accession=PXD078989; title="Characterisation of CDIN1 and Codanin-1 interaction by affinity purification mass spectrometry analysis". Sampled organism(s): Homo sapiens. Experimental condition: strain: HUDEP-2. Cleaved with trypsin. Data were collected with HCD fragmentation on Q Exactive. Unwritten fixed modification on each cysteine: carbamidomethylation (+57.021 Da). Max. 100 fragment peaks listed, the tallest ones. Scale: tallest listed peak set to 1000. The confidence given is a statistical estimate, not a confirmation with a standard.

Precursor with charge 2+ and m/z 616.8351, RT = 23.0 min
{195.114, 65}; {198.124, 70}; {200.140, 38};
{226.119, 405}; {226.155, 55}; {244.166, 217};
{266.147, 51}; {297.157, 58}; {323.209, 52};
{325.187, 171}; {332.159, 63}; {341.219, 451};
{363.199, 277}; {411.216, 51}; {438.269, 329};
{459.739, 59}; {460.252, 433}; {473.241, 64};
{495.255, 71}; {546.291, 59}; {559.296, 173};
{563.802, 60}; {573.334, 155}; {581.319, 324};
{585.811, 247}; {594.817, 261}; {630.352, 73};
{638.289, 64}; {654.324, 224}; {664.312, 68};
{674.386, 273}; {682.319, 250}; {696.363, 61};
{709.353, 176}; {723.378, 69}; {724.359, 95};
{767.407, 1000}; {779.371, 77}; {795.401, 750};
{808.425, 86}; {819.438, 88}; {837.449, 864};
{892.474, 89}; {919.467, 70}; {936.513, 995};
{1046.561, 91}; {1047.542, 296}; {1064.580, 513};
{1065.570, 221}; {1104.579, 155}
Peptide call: QPAYVKELER
ID confidence: 0.65
Competing matches: QPAVYKELER (0.20)
Observed mass: 1231.656 Da
Labelled peaks for the leading candidate: 936.513: y_7; 460.252: y_7-NH3++; 226.119: b_2; 674.386: y_5; 198.124: a_2; 332.159: int. PAY; 546.291: y_4; 297.157: b_3